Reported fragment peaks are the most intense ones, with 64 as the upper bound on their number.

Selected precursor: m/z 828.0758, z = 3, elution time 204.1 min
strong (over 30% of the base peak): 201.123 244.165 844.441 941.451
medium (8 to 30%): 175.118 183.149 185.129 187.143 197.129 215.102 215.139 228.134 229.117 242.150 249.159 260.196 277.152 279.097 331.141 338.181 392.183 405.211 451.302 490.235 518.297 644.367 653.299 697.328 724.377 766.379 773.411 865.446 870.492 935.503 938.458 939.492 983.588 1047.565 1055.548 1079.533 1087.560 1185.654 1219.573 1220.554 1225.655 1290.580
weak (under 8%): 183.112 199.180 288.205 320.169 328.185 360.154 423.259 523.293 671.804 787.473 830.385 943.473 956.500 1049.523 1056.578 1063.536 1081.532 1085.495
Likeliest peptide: VTHPDFMLYDALDVVLYMDPK
P(correct): 99%
PTMs: none | Elemental formula: C115H172N24O33S2 | Mass error: +3.9 ppm | Explained intensity: 38% | Backbone bonds with an ion: 11 of 20 | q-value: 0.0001 | From protein: Glutathione S-transferase class-mu 26 kDa isozyme (A0A5K4F8U1) | Taxon: Schistosoma mansoni | Precursor neutral mass: 2481.206 Da | Order not fixed by the main ion series: V1-T2, P4-F6, M7-L8, Y9-A11, D13-V14, M18-D19, P20-K21
Interpreted peaks:
| m/z | ion |
|---|---|
| 244.165 | y(2) |
| 490.235 | y(4) |
| 653.299 | y(5) |
| 766.379 | y(6) |
| 865.446 | y(7) |
| 1079.533 | y(9) |
| 201.123 | b(2) |
| 338.181 | b(3) |
| 697.328 | b(6) |
| 941.451 | b(8) |
| 1290.580 | b(11) |
| 183.112 | b(2)-H2O |
| 320.169 | b(3)-H2O |
| 328.185 | int. LDV |
| 360.154 | int. PDF |
| 392.183 | int. LYD |

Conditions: Sample source (organism): Schistosoma mansoni. Sample conditions: material: male head; time: adult, 45 days after mouse infection; sex: male. The proteins had been digested by trypsin.